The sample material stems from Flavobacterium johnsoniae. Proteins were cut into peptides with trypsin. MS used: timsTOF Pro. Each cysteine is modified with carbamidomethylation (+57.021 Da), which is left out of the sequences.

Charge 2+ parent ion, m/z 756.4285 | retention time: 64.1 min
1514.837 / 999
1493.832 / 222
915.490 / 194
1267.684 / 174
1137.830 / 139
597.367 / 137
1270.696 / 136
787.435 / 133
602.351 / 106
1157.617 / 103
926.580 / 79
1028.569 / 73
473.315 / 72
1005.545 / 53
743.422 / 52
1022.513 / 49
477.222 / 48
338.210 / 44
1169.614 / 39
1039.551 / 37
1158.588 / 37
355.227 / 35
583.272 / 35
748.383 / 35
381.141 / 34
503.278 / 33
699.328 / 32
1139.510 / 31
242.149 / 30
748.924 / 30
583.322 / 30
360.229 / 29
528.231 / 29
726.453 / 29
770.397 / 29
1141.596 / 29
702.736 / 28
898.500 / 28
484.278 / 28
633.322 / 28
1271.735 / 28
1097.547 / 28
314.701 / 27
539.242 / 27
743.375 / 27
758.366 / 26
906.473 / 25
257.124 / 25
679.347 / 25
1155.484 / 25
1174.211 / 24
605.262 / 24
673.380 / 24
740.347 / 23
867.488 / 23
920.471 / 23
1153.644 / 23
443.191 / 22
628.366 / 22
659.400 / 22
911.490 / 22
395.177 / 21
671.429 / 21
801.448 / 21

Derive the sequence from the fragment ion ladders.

With m/z 756.4285 and charge 2+, the precursor has a neutral mass of 1510.842 Da.

Reading from the C-terminal end, the y series starts at water plus a proton (19.018):
y? 360.229: +341.211 = an unresolved gap
y? 473.315: +113.086 = L/I
y? 602.351: +129.036 = E
y? 673.380: +71.029 = A
y? 787.435: +114.055 = N
y? 915.490: +128.055 = Q
y? 1028.569: +113.079 = L/I
y? 1157.617: +129.048 = E
y? 1270.696: +113.079 = L/I
Beyond the last y ion, up to the whole peptide (MH+): 241.15 = a gap, perhaps L/I + Q

From a start of one proton (1.007), the b ions read from the N-terminal end:
b2 242.149: +241.142 = a gap, perhaps L/I + Q
b3 355.227: +113.078 = L/I
b4 484.278: +129.051 = E
b5 597.367: +113.089 = L/I
b? 1039.551: +442.184 = an unresolved gap

These steps get as far as <241.142>LELQNAEL<341.211>, leaving the gaps open. L is written for L/I.

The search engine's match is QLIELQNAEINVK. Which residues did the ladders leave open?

QL weighs 241.143, for the gap of 241.142.
NVK weighs 341.206, for the gap of 341.211.
The peptide's calculated mass is 1510.836 Da.

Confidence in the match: 99%
Fragment annotation:
y3+ 360.23
y4+ 473.32
y5+ 602.35
y6+ 673.38
y7+ 787.44
y8+ 915.49
y9+ 1028.57
y10+ 1157.62
y11+ 1270.70
b2+ 242.15
b3+ 355.23
b4+ 484.28
b5+ 597.37
b9+ 1039.55
y7-NH3+ 770.40
b3-NH3+ 338.21
b9-NH3+ 1022.51
internal QNAE 443.19